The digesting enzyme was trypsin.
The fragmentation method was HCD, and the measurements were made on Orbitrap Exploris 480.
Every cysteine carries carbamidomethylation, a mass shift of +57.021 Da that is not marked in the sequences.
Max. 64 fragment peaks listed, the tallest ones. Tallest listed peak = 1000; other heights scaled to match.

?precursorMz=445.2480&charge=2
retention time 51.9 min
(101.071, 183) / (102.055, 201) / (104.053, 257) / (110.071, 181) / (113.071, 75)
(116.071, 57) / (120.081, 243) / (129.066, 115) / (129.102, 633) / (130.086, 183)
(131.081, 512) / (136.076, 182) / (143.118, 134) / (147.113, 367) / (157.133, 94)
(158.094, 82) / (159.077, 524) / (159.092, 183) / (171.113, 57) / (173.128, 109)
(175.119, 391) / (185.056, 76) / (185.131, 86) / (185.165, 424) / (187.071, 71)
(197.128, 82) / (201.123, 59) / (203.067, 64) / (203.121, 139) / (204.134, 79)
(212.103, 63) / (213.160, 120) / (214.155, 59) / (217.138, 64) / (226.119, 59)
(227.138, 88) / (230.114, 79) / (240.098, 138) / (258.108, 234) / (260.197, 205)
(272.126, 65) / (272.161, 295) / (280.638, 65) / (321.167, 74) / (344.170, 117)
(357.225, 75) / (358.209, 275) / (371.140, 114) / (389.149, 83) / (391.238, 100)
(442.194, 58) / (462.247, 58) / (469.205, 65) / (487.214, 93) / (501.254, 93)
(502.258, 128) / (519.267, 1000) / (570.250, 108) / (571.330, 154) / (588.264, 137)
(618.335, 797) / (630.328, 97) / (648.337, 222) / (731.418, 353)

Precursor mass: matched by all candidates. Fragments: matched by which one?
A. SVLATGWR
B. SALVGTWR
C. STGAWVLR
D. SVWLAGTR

B: SALVGTWR. The counts of b and y ions that match are 2 for A, 7 for B, 1 for C and 1 for D.

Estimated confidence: firm
Ion assignments:
131.081 → a2
158.094 → y1-NH3
159.077 → b2
159.092 → Imm-W
175.119 → y1
272.161 → b3
344.170 → y2-NH3
462.247 → y3
501.254 → y4-H2O
519.267 → y4
618.335 → y5
731.418 → y6